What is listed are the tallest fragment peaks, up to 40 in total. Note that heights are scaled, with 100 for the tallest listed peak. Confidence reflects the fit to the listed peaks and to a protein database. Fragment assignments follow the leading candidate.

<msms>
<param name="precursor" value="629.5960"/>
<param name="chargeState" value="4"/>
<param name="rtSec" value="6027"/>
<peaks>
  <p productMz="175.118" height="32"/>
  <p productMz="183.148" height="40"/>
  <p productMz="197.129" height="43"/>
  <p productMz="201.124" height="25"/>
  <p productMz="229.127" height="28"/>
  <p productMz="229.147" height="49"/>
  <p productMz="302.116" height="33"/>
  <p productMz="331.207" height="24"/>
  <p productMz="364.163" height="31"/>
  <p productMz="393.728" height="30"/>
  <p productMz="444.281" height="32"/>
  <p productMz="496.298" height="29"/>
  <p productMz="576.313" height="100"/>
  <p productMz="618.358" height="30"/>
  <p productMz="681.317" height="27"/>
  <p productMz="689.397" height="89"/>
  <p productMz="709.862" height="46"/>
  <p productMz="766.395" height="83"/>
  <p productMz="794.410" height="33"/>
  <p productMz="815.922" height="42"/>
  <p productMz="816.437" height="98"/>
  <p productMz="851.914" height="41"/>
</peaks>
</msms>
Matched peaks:
y(4) 444.281
y(7) +KDE 816.437
y(13)^2+ 766.395
y(14)^2+ +V 815.922
b(5) 576.313
b(6) +I 689.397
b(7)^2+ +P 393.728
a(2) 183.148
int(PV) 197.129
int(SL) 201.124
int(PEH) 364.163
Match: LPEHVIPVVIEESEKKDEPSLK
Posterior probability: 0.90
Calculated mass: 2514.3581 Da; Cleavages seen: 7 of 21; Protein: 63 kDa sperm flagellar membrane protein (CELE_ZC247.1, G5EBP5); Observed mass: 2514.355 Da

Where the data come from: The sample originates from Caenorhabditis elegans. The sample: material: whole animals, neuronal proteins labelled by TurboID; genotype: pan-neuronal pkc-1(A160E) gain of function; pan-neuronal TurboID; time: young adult; extract: streptavidin-enriched proteins, total peptides. The proteins had been digested by trypsin. How were the spectra acquired? On Q Exactive HF, using HCD.